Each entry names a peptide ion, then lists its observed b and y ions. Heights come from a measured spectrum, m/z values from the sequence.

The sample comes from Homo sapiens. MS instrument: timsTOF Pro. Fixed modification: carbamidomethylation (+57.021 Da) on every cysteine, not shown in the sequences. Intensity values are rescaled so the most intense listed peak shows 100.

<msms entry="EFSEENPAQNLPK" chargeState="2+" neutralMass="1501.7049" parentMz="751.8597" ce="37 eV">
<mz_values>1226.601 1139.569 1010.527 904.368 881.484 833.331 767.441 670.388 622.235 599.351 493.193 471.293 364.150 244.166</mz_values>
<intensity_values>62.5 72.2 73.6 29.2 100.0 52.8 60.4 33.3 36.8 91.7 70.1 27.1 41.7 84.7</intensity_values>
<ann>"y11" "y10" "y9" "b8" "y8" "b7" "y7" "y6" "b5" "y5" "b4" "y4" "b3" "y2"</ann>
</msms>

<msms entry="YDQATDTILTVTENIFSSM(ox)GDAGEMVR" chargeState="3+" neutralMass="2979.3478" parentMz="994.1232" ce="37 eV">
<mz_values>1565.733 1036.985 908.400 834.377 708.318 662.329 651.776 591.292 534.270 407.156</mz_values>
<intensity_values>41.4 75.1 65.0 70.1 96.8 36.9 100.0 57.3 63.7 59.2</intensity_values>
<ann>"b14" "y19²⁺" "b8" "y8" "y13²⁺" "y6" "y12²⁺" "y5" "y4" "b3"</ann>
</msms>

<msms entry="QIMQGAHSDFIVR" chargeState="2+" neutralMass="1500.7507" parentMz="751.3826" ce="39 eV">
<mz_values>1129.575 1001.516 873.458 736.399 649.367 629.308 387.271</mz_values>
<intensity_values>18.0 51.6 59.4 54.7 77.3 100.0 44.5</intensity_values>
<ann>"y10" "y9" "y7" "y6" "y5" "b6" "y3"</ann>
</msms>